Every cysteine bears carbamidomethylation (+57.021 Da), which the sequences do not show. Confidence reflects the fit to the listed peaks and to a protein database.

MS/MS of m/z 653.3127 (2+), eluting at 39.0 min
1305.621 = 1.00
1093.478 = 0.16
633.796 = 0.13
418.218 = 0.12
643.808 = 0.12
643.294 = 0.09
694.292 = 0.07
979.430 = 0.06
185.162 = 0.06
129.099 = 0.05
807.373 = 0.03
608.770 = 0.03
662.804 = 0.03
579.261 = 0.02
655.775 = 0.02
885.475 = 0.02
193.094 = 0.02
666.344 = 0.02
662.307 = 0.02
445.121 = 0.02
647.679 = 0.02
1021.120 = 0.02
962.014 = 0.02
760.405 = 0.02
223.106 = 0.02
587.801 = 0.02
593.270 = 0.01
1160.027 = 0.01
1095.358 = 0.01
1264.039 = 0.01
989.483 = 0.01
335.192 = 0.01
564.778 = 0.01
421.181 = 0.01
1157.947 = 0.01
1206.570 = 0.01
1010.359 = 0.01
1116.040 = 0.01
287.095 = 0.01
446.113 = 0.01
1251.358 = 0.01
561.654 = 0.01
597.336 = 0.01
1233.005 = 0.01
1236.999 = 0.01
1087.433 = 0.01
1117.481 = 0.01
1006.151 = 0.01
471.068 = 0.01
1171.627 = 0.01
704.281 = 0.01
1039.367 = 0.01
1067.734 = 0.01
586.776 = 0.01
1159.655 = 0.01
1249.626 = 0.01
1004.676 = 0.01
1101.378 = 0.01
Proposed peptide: VLNGDIDEDTSK
Confidence in the match: 0.99
PTMs: none; Theoretical neutral mass: 1304.6096 Da; Precursor error: +1.0 ppm; Share of listed intensity explained: 56%; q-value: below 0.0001; Stretches of unproven order: G4-D5, E8-D9, T10-K12
Peak identities:
  185.162 a2
  335.192 y3
  579.261 y5
  694.292 y6
  807.373 y7
  979.430 y9
  1093.478 y10
  1206.570 y11
  1305.621 precursor

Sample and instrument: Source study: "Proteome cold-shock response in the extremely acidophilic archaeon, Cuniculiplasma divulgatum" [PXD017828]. Source organism: Cuniculiplasma divulgatum. Sample details: strain: S5 (JCM 30642T); material: cells; medium: modified DSMZ medium 88. Proteolysis: trypsin.